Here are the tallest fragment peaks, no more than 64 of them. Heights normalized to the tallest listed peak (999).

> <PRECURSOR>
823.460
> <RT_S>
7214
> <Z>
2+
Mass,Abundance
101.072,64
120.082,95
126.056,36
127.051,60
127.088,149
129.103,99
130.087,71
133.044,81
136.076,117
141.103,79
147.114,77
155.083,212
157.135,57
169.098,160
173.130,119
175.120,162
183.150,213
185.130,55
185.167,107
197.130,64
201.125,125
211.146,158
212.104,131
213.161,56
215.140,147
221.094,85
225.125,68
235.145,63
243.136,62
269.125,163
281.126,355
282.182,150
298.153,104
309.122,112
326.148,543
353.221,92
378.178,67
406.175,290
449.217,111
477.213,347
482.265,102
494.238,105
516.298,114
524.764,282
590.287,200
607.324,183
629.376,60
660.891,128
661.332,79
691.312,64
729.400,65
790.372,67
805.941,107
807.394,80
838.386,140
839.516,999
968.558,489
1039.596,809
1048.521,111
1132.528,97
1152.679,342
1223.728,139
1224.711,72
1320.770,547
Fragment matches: 175.120 y1 +R; 516.298 y4 +QNV; 629.376 y5 +I; 839.516 y7 +PL; 968.558 y8 +E; 1039.596 y9 +A; 1152.679 y10 +L; 1223.728 y11 +A; 1320.770 y12 +P; 660.891 y12++; 155.083 b2 +GP; 212.104 b3 +G; 326.148 b4 +N; 494.238 b6 +PA; 607.324 b7 +L; 309.122 b4-NH3; 406.175 b5-NH3; 477.213 b6-NH3; 661.332 b8-NH3; 790.372 b9-NH3; 127.088 a2; 298.153 a4; 141.103 internal PA-CO; 157.135 internal AL-CO; 169.098 internal PA; 183.150 internal PL-CO; 185.130 internal AL; 211.146 internal PL; 269.125 internal PGN; 282.182 internal PAL; 353.221 internal PALA; 482.265 internal PALAE; 101.072 imm(Q)
Call: GPGNPALAEPLIQNVR, 99%
PTMs: none | Elemental formula: C72H120N22O22 | Calculated mass: 1644.8948 Da | Explained intensity: 69%

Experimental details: The sample was sourced from Homo sapiens. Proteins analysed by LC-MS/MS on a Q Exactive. Experimental condition: method: Q Exactive, LC-MS/MS. Precursor fragmentation: HCD.